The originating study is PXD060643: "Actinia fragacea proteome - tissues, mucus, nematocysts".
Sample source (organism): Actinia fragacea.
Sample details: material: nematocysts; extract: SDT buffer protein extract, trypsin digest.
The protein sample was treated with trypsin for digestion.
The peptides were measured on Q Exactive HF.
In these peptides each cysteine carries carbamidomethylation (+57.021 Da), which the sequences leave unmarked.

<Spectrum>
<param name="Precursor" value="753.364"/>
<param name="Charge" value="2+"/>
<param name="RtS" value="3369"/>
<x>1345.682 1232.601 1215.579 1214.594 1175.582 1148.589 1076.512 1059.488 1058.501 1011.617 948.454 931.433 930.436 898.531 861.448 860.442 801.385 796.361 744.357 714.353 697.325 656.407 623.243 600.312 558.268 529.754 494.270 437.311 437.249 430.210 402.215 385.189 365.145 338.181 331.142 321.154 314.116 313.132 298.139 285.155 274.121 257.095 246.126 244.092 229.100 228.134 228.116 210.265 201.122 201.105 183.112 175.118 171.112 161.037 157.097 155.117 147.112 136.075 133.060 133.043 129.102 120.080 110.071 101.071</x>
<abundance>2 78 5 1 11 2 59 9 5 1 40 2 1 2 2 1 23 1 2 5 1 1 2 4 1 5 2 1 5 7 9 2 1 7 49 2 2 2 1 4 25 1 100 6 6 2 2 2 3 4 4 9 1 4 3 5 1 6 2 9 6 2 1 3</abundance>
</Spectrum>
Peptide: CIGVQFSNYVYR
Reliability: secure
Monoisotopic mass: 1504.7133 Da
Bonds covered: 11 of 11
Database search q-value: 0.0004
Source protein: Uncharacterized protein LOC116288606 (LOC116288606, A0A6P8H717)
Position in protein: 266-277
Stretches of unproven order: none
Assignments: [(246.126, "a2"), (1232.601, "y10"), (1076.512, "y8"), (331.142, "b3"), (948.454, "y7"), (274.121, "b2"), (801.385, "y6"), (1175.582, "y9"), (133.043, "a1"), (175.118, "y1"), (1059.488, "y8-NH3"), (402.215, "a4"), (338.181, "y2"), (430.210, "b4"), (129.102, "int(GV-CO)"), (136.075, "Y immonium"), (1215.579, "y10-NH3"), (1058.501, "y8-H2O"), (714.353, "y5"), (529.754, "y8-H2O++"), (437.249, "y3"), (600.312, "y4"), (285.155, "int(GVQ)"), (101.071, "Q immonium"), (157.097, "int(GV)"), (120.080, "F immonium"), (321.154, "y2-NH3"), (228.134, "int(VQ)"), (931.433, "y7-NH3"), (313.132, "b3-H2O"), (1345.682, "y11"), (744.357, "parent-H2O++"), (365.145, "int(SNY)"), (558.268, "b5"), (1214.594, "y10-H2O"), (697.325, "y5-NH3"), (930.436, "y7-H2O"), (171.112, "int(IG)")]